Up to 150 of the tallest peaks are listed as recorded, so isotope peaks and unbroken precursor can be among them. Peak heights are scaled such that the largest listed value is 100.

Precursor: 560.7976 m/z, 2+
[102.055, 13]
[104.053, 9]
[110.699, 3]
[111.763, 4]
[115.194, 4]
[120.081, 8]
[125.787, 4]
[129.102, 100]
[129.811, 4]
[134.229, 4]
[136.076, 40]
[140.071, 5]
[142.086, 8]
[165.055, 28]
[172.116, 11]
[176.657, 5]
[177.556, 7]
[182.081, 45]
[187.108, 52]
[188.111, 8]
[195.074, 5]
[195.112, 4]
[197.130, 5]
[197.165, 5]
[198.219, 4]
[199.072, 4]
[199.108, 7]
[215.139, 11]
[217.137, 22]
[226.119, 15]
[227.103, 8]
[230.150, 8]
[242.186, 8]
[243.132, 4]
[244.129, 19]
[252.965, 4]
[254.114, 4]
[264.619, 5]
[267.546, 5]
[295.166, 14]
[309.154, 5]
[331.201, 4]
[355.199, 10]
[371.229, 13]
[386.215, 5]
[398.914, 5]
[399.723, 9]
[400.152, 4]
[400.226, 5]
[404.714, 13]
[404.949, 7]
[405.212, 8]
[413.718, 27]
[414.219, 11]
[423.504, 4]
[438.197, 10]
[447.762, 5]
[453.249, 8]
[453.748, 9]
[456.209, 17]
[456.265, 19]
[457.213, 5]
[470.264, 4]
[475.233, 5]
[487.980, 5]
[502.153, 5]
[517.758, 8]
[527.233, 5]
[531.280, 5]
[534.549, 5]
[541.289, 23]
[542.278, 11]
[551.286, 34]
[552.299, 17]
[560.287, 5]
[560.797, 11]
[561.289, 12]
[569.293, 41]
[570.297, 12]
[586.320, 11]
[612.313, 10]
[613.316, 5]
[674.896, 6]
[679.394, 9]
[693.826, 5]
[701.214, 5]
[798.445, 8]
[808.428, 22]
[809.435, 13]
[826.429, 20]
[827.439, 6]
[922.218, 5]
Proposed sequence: TPEQIEKIY (high, 95%)
Formula: C51H81N11O17 | Theoretical neutral mass: 1119.5812 Da | Precursor error: -0.5 ppm | Intensity explained: 38% | Bonds covered: 5 of 8 | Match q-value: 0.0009 | Taxon: Homo sapiens | Neutral mass: 1119.581 Da | Residues the ladder does not order: T1-P2, E3-Q4, E6-K7
Peaks accounted for: 182.08 (y1) | 295.17 (y2) | 552.30 (y4) | 199.11 (b2) | 456.21 (b4) | 569.29 (b5) | 826.43 (b7) | 413.72 (b7(2+)) | 470.26 (b8(2+)) | 438.20 (b4-H2O) | 551.29 (b5-H2O) | 808.43 (b7-H2O) | 404.71 (b7-H2O(2+)) | 560.80 (prec(2+)) | 371.23 (IEK internal) | 102.06 (Imm-E) | 136.08 (Imm-Y) | 405.21 (b7-H2O(2+) iso1) | 414.22 (b7(2+) iso1) | 457.21 (b4 iso1) | 570.30 (b5 iso1) | 809.44 (b7-H2O iso1) | 827.44 (b7 iso1)

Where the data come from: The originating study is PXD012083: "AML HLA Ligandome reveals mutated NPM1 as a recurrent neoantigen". Taxonomy: Homo sapiens. Recorded for this sample: material: peripheral blood mononuclear cells; clinical group: acute myeloid leukemia; extract: HLA-bound peptides (immunoprecipitation). Prep note: protease digestion skipped. The method of fragmentation was HCD.